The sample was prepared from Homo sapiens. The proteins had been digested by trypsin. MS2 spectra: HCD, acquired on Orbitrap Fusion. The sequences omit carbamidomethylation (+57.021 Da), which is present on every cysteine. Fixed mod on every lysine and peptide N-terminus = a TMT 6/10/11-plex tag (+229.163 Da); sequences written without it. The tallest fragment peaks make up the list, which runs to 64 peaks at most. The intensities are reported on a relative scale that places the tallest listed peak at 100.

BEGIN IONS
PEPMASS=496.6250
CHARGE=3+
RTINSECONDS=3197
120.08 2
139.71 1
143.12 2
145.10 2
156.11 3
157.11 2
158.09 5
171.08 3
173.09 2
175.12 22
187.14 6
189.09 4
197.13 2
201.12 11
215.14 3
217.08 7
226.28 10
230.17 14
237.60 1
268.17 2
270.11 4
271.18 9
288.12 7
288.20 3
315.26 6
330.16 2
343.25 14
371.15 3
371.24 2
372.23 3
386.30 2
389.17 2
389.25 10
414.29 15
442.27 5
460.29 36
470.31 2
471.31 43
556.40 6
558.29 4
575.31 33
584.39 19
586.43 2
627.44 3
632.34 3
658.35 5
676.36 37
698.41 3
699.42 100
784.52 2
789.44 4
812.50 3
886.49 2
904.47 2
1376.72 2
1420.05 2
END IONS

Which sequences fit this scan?
LAGLDITDATLR
ID confidence: secure

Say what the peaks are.
y1 = 175.12; y2 = 288.20; y3 = 389.25; y4 = 460.29; y5 = 575.31; y6 = 676.36; y7 = 789.44; y8 = 904.47; b1 = 343.25; b2 = 414.29; b3 = 471.31; b4 = 584.39; b5 = 699.42; b6 = 812.50; y1-NH3 = 158.09; y2-NH3 = 271.18; y3-H2O = 371.24; y3-NH3 = 372.23; y4-H2O = 442.27; y6-H2O = 658.35; a1 = 315.26; a2 = 386.30; a4 = 556.40; int AT-CO = 145.10; int AT = 173.09; int IT-CO = 187.14; int TD-CO = 189.09; int IT-H2O = 197.13; int IT = 215.14; int TD = 217.08; int TDA-H2O = 270.11; int TDA = 288.12; int DIT = 330.16; int TDAT = 389.17; tag ion = 230.17

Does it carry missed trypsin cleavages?
No, none.